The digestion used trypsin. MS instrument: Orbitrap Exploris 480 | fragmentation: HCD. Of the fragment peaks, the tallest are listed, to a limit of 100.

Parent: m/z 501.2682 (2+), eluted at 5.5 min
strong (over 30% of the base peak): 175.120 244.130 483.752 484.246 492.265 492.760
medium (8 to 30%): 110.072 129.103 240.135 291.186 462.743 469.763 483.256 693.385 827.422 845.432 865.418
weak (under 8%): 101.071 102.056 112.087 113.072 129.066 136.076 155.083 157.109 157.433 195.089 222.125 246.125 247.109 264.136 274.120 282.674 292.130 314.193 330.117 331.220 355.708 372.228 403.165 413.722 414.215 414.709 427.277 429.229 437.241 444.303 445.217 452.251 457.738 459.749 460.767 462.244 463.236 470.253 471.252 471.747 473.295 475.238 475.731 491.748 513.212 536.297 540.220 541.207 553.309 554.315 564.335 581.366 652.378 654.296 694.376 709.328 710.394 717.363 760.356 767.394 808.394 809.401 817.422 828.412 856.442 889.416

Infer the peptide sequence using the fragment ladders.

Neutral mass 1000.522 Da (precursor m/z 501.2682, 2+).

y ions in order from the C-terminus, measured from water plus a proton (19.018):
y1 175.120: +156.102 = R
y2 331.220: +156.100 = R
y3 444.303: +113.083 = L/I
y4 581.366: +137.063 = H
How far from the last y ion to MH+? 420.16 = an unread stretch

b ladder, read from the N-terminal end, beginning with a proton (1.007):
b2 292.130: +291.123 = a mass that would fit Q + Y
b? 827.422: +535.292 = an unread stretch
Taking water and the last b ion from MH+ leaves 156.10 = R

Across the two ladders, b 292.130 to the complement of y 581.366: 129.04 = E

So far the sequence reads [291.123 Da]EHLRR, with masses in place of the unread parts. Leu and Ile weigh the same, so both are written L.

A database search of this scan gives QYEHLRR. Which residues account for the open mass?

291.123: QY, 291.122 by calculation
Calculated mass 1000.520 Da; observed 1000.522 Da.

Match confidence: almost certain, 99%
Annotated peaks:
m/z 101.071: a1
m/z 102.056: imm. E
m/z 110.072: imm. H
m/z 112.087: imm. R-NH3
m/z 136.076: imm. Y
m/z 157.109: y1-H2O
m/z 175.120: y1
m/z 264.136: a2
m/z 274.120: b2-H2O
m/z 282.674: y4-NH3²⁺
m/z 291.186: y4²⁺
m/z 292.130: b2
m/z 314.193: y2-NH3
m/z 331.220: y2
m/z 355.708: y5²⁺
m/z 403.165: b3-H2O
m/z 414.215: b6²⁺
m/z 427.277: y3-NH3
m/z 437.241: y6²⁺
m/z 444.303: y3
m/z 492.265: parent-H2O²⁺
m/z 492.760: parent-NH3²⁺
m/z 536.297: internal EHLR
m/z 540.220: b4-H2O
m/z 541.207: b4-NH3
m/z 564.335: y4-NH3
m/z 581.366: y4
m/z 654.296: b5-NH3
m/z 693.385: y5-NH3
m/z 809.401: b6-H2O
m/z 827.422: b6
m/z 856.442: y6-NH3